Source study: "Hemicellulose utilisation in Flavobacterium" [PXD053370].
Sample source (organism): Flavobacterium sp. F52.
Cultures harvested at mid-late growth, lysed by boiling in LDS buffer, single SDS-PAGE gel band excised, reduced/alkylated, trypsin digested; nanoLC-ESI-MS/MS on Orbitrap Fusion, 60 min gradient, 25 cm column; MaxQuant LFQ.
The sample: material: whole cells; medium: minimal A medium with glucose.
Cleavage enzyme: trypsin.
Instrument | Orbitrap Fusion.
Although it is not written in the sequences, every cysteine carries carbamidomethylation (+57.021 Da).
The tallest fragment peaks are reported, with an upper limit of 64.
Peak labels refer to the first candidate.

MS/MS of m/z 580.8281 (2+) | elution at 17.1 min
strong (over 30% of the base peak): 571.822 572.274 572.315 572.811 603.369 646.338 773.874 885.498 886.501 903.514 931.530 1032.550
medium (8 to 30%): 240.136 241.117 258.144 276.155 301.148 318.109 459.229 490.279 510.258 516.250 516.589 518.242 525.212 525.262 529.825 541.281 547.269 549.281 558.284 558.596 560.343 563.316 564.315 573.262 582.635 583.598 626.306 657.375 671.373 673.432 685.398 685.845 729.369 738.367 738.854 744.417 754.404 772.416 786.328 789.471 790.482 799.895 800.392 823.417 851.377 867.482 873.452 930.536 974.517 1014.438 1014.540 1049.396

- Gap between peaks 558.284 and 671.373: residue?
  The residue matching the gap of 113.089 is leucine or isoleucine (L/I), residue mass 113.084.

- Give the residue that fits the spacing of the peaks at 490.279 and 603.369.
  The gap comes to 113.090. The residue that fits is leucine or isoleucine (L/I), residue mass 113.084.

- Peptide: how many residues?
  The peptide has 10 residues.

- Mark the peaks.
  y2 at 276.155; y4 at 490.279; y5 at 603.369; y7 at 789.471; y8 at 903.514; y9 at 1032.550; b2 at 258.144; b5 at 558.284; b6 at 671.373; b7 at 772.416; b8 at 885.498; b9 at 1014.540; b2-H2O at 240.136; b2-NH3 at 241.117; b7-H2O at 754.404; b8-H2O at 867.482; a7 at 744.417; prec-H2O++ at 571.822; prec-NH3++ at 572.315; int. NSV at 301.148; prec-NH3++ iso1 at 572.811; b8 iso1 at 886.501

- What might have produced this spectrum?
  * KENSVITLEK, 99%

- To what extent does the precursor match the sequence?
  Calculation gives m/z 580.8297, hence an error of -2.8 ppm.

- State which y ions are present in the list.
  y2, y4, y5, y7, y8 and y9.